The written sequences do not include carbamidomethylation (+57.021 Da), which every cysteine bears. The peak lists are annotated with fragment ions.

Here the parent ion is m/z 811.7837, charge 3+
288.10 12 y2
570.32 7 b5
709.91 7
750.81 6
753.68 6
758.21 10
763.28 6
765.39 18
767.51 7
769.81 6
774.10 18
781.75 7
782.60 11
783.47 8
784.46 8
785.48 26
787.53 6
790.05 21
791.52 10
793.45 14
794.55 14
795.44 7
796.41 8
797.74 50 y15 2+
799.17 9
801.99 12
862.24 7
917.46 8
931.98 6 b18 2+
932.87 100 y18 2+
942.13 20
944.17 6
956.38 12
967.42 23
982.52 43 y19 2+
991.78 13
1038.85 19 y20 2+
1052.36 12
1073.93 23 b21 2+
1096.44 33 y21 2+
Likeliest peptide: AK[Carbamyl]DIVPGDIVEIAVGDKVPADIR 30%; else [Carbamyl]-AKDIVPGDIVEIAVGDKVPADIR 10%; else something else 60%
The fragments leave the site open.

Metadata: Organism(s): Mus musculus. Experimental condition: strain: C57BL/6J; material: soleus muscle; treatment: hindlimb unloading. Cleaved with trypsin. The mass spectrometer used for acquisition was LTQ Orbitrap Elite. MS2 resolution: low (0.5 m/z tolerance).